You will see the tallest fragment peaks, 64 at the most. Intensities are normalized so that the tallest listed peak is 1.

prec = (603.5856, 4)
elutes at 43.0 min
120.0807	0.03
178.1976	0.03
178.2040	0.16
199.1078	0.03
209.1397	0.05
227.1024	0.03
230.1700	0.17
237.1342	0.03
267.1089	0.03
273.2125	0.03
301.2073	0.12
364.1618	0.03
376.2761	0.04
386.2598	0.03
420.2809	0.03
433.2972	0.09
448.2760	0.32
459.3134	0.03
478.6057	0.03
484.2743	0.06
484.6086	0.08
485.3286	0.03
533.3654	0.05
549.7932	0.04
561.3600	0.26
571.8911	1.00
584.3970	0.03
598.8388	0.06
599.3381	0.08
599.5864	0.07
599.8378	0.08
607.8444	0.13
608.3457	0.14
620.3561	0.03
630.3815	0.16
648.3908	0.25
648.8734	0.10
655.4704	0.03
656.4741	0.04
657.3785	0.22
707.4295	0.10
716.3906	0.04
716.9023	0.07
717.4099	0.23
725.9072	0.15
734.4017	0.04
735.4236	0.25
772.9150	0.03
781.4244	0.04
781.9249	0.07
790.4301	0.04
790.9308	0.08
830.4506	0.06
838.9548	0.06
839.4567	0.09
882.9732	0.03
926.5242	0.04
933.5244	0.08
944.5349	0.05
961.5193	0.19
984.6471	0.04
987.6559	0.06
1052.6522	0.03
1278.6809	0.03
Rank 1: unidentified

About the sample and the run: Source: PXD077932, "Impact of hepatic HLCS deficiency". Species sampled: Mus musculus. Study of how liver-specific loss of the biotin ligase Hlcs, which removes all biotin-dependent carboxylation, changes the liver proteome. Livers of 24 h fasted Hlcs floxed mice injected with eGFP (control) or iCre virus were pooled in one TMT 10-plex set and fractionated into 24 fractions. Conditions of this sample: run type: fraction series; material: liver; genotype: Hlcs floxed; time: 24 h fasted; tmt mix: eGFP-injected control and iCre-injected Hlcs liver knockout; fraction: 10. Cleaved with trypsin. Tandem mass spectra were obtained on Orbitrap Fusion Lumos by means of HCD fragmentation.